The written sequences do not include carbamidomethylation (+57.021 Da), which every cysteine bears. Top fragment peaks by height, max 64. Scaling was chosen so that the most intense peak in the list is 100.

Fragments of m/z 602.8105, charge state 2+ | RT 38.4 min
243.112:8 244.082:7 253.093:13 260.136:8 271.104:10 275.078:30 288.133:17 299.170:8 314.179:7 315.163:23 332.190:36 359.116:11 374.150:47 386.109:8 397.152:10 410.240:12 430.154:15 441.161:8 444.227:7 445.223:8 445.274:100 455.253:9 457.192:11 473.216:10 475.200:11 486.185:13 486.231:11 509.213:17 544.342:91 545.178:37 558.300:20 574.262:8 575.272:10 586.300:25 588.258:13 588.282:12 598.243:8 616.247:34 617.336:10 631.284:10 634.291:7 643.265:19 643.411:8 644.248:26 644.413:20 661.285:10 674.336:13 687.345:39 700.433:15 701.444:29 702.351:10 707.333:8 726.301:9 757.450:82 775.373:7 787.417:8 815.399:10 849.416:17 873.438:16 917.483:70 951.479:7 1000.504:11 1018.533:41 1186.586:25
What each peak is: 445.274 -> y(4), 544.342 -> y(5), 757.450 -> y(8), 917.483 -> y(9), 374.150 -> internal CGGV, 1018.533 -> y(10), 332.190 -> y(3), 275.078 -> internal CGG, 315.163 -> y(3)-NH3, 643.265 -> b(6)-H2O, 288.133 -> b(2), 700.433 -> y(7), 430.154 -> b(3)-H2O, 260.136 -> a(2), 643.411 -> y(6), 299.170 -> internal LQG, 314.179 -> y(3)-H2O
Peptide call: WTCGGVVLQGK - 99%
Modified residues: only the fixed ones
Residues whose order the peaks leave open: Q9-K11

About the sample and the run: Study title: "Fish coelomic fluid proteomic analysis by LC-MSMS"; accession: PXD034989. The peptides come from proteins digested with trypsin. MS used: timsTOF Pro.